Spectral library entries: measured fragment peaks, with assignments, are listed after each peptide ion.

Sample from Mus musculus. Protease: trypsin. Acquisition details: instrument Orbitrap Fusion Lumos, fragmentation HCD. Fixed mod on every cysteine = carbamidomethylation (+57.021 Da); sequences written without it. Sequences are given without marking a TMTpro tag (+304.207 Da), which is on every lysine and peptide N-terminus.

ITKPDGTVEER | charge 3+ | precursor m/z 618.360
    158.093:7 y1-NH3
    175.119:41 y1
    178.264:7
    230.171:21
    301.191:8
    304.162:44 y2
    305.215:15 whole tag
    308.006:9
    333.056:16
    342.710:24
    390.304:8 a1
    418.299:23 b1
    476.328:19 b3^2
    552.638:15
    552.973:38
    558.976:13
    582.369:22 b5^2
    599.327:12
    661.403:13 b7^2
    690.343:100 y6
    710.938:8 b8^2
    718.390:13 y10^2
    730.367:8
    751.395:11
    751.895:18
    775.459:12 b9^2
    812.457:10
    839.969:12
    846.969:24
    848.474:74
    848.975:91
    859.410:8
    902.423:37 y8
    1007.609:7
    1522.812:8
    1532.790:10
    1538.815:31
    1540.821:33
    1542.837:12
    1544.830:12
Certainty: confident, 99%